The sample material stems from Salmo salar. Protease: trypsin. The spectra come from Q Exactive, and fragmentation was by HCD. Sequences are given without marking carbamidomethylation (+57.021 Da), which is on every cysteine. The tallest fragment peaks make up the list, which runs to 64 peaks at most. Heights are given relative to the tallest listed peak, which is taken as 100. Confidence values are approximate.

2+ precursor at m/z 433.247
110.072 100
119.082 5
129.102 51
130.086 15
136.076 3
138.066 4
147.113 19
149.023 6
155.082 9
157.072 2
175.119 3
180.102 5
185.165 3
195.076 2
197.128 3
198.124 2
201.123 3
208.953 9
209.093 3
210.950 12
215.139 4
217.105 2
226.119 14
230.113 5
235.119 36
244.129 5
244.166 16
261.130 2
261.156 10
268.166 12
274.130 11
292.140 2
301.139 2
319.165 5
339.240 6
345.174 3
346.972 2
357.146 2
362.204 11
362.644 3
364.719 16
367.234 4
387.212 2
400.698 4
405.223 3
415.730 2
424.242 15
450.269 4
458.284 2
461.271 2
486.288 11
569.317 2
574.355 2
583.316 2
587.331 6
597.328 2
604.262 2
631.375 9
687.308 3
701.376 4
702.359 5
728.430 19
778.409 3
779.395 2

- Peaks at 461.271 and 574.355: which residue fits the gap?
  Here the gap is 113.084, a match for leucine or isoleucine (L/I) with its residue mass of 113.084.

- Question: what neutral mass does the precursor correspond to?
  It is 864.479 Da, since (m/z − 1.00728) × 2 gives that value.

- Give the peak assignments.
  110.072,immonium H
129.102,y1-18
235.119,b2
147.113,y1
728.430,y7
364.719,y7^2
424.242,p-18^2
130.086,y1-17
268.166,internal PGL
274.130,b3-18
362.204,y3
261.156,y2
631.375,y6
155.082,internal PG
587.331,b6-18
702.359,b7-17
244.129,y2-17
367.234,internal PGLV
701.376,b7-18
345.174,y3-17
201.123,internal VT
405.223,b4
574.355,y5
461.271,y4
387.212,b4-18
292.140,b3
217.105,b2-18

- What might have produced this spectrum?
  HPGLVTNK
Confidence in the match: 0.99
Alternative assignments: n/a

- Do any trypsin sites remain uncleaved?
  None.